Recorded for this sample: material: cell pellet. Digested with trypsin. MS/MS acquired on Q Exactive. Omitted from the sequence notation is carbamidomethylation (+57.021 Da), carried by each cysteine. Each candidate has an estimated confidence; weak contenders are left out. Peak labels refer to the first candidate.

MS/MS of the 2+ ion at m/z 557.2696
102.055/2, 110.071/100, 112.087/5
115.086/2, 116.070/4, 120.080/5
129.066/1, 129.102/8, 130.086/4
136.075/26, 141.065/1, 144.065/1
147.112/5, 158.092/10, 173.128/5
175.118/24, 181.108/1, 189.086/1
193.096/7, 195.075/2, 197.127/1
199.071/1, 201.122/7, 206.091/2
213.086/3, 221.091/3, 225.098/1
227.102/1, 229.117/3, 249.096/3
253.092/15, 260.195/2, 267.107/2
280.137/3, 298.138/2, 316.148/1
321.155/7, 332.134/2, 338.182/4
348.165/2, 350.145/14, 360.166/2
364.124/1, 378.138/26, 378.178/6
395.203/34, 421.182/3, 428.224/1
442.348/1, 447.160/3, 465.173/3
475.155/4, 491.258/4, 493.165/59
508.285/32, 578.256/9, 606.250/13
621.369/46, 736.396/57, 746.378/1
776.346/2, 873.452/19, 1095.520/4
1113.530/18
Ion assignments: 110.071 imm H, 493.165 b4, 736.396 y6, 621.369 y5, 395.203 y3, 508.285 y4, 136.075 imm Y, 378.138 b3, 175.118 y1, 873.452 y7, 1113.530 precursor, 253.092 HD internal, 350.145 a3, 606.250 b5, 158.092 y1-NH3, 578.256 a5, 193.096 GY-CO internal, 201.122 DL-CO internal, 321.155 y2-NH3, 378.178 y3-NH3, 112.087 imm R-NH3, 475.155 b4-H2O, 491.258 y4-NH3, 338.182 y2, 229.117 DL internal, 221.091 GY internal, 465.173 a4, 249.096 EH-H2O internal, 213.086 a2, 360.166 b6++, 102.055 imm E, 776.346 b7, 267.107 EH internal, 225.098 HD-CO internal, 428.224 y7-H2O++
Best match: (pyro)-QEHDLLGYR, probability 99%
Formula: C49H72N14O16; Calculated mass: 1112.5251 Da; Precursor mass error: -0.4 ppm; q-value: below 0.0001; Source protein: Aspartate ammonia-lyase (HMPREF9195_00168, A0AA87NP35); Location: 3-11